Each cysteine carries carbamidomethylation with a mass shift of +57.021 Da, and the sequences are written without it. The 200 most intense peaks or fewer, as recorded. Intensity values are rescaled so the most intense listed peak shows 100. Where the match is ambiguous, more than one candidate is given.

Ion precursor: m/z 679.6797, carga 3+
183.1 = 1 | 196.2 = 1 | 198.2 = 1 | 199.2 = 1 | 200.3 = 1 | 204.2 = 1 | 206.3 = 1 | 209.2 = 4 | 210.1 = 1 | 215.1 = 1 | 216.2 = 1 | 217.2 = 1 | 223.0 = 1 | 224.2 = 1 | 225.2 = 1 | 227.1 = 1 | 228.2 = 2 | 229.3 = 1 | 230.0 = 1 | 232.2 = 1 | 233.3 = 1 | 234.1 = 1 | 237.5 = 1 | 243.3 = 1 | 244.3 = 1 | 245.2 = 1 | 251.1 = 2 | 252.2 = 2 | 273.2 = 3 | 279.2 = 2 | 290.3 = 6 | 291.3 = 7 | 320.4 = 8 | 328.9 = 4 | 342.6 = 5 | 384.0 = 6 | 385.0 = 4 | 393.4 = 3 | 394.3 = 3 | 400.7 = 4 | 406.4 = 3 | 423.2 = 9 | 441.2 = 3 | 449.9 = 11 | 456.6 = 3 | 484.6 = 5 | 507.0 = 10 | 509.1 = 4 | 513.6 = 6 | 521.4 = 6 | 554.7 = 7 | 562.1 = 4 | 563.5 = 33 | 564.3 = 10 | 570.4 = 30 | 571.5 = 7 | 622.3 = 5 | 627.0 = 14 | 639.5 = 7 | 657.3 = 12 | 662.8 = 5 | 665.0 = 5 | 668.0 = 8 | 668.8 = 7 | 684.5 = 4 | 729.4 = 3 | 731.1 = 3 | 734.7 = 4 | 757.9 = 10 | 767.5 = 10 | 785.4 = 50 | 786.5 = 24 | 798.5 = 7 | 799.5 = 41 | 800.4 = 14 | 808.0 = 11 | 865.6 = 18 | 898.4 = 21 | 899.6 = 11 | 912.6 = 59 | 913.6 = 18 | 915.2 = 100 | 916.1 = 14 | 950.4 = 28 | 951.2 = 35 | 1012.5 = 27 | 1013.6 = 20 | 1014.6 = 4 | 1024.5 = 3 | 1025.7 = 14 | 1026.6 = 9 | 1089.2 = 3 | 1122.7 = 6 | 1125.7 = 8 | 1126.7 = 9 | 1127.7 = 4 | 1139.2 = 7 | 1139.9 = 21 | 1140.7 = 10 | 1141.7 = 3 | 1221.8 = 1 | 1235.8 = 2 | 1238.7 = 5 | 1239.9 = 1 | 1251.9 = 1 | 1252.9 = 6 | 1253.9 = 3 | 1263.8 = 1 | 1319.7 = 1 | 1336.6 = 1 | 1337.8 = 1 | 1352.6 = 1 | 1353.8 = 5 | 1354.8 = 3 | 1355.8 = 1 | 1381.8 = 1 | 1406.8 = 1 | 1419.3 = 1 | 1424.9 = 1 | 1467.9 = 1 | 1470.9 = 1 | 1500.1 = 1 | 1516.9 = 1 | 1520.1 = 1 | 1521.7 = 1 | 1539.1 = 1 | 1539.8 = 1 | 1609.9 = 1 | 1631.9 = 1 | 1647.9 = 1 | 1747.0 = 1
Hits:
- HAVDFSQINILDYDDK(+8)K(+8) | 99%
Molecular formula: C78[13C]12H137N19[15N]4O30
Calculated monoisotopic mass: 2036.0186 Da
Intensity explained: 66%
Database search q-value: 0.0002
Observed mass: 2036.017 Da
Residues whose order the peaks leave open: V3-D4
Fragment matches:
ion	m/z
b2	209.2
y2-H2O	273.2
b3-H2O	290.3
y2	291.3
b7(2+)	393.4
y3	406.4
b4	423.2
b8(2+)	449.9
b9(2+)	507.0
y8(2+)	513.6
y4	521.4
b10(2+)	563.5
b5 or y9(2+)	570.4
y10(2+)	627.0
b6	657.3
y5	684.5
y12(2+)	734.7
b7-H2O	767.5
b7	785.4
b7 13C	786.5
y6	799.5
y6 13C	800.4
b8	898.4
b8 13C	899.6
y7	912.6
y7 13C	913.6
y15(2+)	915.2
y16(2+)	950.4
b9	1012.5
b9 13C	1013.6
y8	1025.7
y8 13C	1026.6
b10	1125.7
y10-NH3	1235.8
b11	1238.7
b11 13C	1239.9
b12	1353.8
b12 13C	1354.8
y12	1467.9
b14	1631.9

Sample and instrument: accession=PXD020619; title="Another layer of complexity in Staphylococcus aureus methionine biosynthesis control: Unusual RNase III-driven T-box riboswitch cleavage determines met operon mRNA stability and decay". Source organism: Staphylococcus aureus subsp. aureus str. Newman. The sample: strain: Newman; material: cells; medium: chemically defined medium without methionine; treatment: methionine addition after methionine deprivation; dose: 10 mM methionine. The digesting enzyme was trypsin. Expect fragment mass errors of up to 0.5 m/z.